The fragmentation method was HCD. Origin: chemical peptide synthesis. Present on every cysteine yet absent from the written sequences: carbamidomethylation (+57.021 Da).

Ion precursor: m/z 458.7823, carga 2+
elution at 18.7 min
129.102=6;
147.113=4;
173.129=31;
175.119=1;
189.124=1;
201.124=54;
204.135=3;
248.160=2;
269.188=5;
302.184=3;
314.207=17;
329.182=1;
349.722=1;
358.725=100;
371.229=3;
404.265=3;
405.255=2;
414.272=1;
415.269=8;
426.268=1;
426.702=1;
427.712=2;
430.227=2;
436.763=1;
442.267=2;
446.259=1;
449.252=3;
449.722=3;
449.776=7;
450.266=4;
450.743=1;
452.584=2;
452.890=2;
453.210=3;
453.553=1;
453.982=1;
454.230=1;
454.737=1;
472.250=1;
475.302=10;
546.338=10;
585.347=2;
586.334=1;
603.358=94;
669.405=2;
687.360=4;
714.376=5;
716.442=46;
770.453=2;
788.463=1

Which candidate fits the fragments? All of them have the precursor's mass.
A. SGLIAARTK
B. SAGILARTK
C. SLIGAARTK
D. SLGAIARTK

Answer: C

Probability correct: 99%
Fragment annotation: 147.113 = y1 +K; 248.160 = y2 +T; 404.265 = y3 +R; 475.302 = y4 +A; 546.338 = y5 +A; 603.358 = y6 +G; 302.184 = y6++; 716.442 = y7 +I; 358.725 = y7++; 415.269 = y8++ +L; 201.124 = b2 +SL; 314.207 = b3 +I; 371.229 = b4 +G; 442.267 = b5 +A; 669.405 = b7 +AR; 770.453 = b8 +T; 129.102 = y1-H2O; 585.347 = y6-H2O; 586.334 = y6-NH3; 349.722 = y7-H2O++; 173.129 = a2; 414.272 = a5; 449.776 = parent-H2O++; 450.266 = parent-NH3++